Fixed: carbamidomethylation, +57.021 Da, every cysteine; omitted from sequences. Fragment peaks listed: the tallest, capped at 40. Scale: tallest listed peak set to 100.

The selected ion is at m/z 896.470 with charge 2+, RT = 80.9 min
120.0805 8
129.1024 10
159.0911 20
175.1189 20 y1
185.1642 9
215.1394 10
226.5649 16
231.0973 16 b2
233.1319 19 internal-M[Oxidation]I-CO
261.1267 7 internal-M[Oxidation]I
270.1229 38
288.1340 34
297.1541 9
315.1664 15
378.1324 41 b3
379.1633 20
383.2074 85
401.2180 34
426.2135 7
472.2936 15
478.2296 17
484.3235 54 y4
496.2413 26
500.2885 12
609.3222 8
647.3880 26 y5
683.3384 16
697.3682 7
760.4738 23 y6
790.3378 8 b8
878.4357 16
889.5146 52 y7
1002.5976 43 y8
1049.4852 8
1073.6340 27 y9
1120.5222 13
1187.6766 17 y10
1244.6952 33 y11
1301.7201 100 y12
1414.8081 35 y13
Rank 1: TEM[Oxidation]IGGNAIELYPIVR
Reliability: 99%
PTMs: oxidation on M3; Molecular formula: C79H130N20O25S; Intensity explained: 53%; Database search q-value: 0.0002; Species: Fervidobacterium pennivorans; Precursor neutral mass: 1790.925 Da; Residues whose order the peaks leave open: T1-E2, P13-V15

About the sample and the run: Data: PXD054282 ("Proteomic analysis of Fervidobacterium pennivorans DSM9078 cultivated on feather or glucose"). This sample is of Fervidobacterium pennivorans DSM 9078 origin. Conditions of this sample: strain: DSM 9078; genome: CP003260. Protease: trypsin. Instrument of acquisition: Orbitrap Exploris 480.